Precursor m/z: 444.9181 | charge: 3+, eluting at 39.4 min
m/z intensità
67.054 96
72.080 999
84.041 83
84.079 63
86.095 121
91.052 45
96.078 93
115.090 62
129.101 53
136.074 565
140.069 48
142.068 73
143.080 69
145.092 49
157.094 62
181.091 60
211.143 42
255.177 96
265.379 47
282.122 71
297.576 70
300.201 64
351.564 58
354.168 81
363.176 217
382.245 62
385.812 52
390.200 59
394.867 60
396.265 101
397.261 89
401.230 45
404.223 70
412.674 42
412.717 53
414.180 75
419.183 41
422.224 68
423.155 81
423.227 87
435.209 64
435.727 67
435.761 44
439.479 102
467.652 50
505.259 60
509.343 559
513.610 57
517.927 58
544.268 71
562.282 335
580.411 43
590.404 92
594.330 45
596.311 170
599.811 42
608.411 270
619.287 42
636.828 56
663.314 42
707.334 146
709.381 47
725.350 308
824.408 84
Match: KGPLIVYGTEGAK [90%]
Calculated mass: 1331.7449 Da
Precursor mass error: -9.3 ppm
Protein: 60S ribosomal protein L4 (L484_003849, W9S2S7)
Measured neutral mass: 1331.732 Da
Order not fixed by the main ion series: K1-L4, T9-K13
Labelled peaks: 72.080 = immonium V, 84.079 = immonium K-NH3, 86.095 = immonium L/I, 129.101 = y1-H2O, 136.074 = immonium Y, 211.143 = int(PL), 255.177 = b5++, 354.168 = y7-H2O++, 363.176 = y7++, 396.265 = b4, 412.717 = y8++, 505.259 = y5, 509.343 = b5, 544.268 = y6-H2O, 562.282 = y6, 590.404 = b6-H2O, 594.330 = y12-NH3++, 608.411 = b6, 707.334 = y7-H2O, 725.350 = y7, 824.408 = y8

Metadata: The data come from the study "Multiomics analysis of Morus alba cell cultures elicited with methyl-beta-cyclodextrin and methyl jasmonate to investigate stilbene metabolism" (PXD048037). Material from Morus alba was analysed. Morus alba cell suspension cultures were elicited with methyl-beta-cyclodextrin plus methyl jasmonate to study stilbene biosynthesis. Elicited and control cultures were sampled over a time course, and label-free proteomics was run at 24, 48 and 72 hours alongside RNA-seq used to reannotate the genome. Digest: trypsin. Fragmentation was carried out by CID, with 6550 iFunnel Q-TOF LC/MS as the instrument.